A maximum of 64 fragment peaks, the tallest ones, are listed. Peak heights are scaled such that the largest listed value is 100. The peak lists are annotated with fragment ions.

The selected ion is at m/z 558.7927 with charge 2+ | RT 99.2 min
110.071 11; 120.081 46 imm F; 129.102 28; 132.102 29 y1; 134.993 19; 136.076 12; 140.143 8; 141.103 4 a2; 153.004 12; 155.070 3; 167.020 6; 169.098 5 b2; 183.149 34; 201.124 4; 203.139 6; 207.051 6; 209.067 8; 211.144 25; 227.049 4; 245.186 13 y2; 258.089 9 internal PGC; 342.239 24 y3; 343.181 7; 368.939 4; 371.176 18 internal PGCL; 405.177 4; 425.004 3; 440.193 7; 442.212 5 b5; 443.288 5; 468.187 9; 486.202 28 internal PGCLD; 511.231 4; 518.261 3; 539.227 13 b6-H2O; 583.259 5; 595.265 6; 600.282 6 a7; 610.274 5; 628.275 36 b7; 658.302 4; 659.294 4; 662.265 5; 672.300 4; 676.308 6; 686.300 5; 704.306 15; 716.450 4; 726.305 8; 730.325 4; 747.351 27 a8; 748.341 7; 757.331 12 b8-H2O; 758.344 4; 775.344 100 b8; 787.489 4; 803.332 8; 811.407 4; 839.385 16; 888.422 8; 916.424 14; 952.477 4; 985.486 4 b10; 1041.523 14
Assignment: APGCLDAFPLL (prob. 99%)
Mods: none
Elemental formula: C52H81N11O14S
Precursor error: +2.1 ppm
Explained intensity: 49%
Bond coverage: 6 of 10
Protein match: Glutathione S-transferase P (GSTP1, P09211)
Residues: 167-177

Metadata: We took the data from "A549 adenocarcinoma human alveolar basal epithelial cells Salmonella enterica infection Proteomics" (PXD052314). Species listed for the study: Escherichia coli and Homo sapiens. The sample: strain: A549; material: cells. Prep note: protease digestion skipped. Tandem mass spectra were obtained on Orbitrap Exploris 480 by means of HCD fragmentation.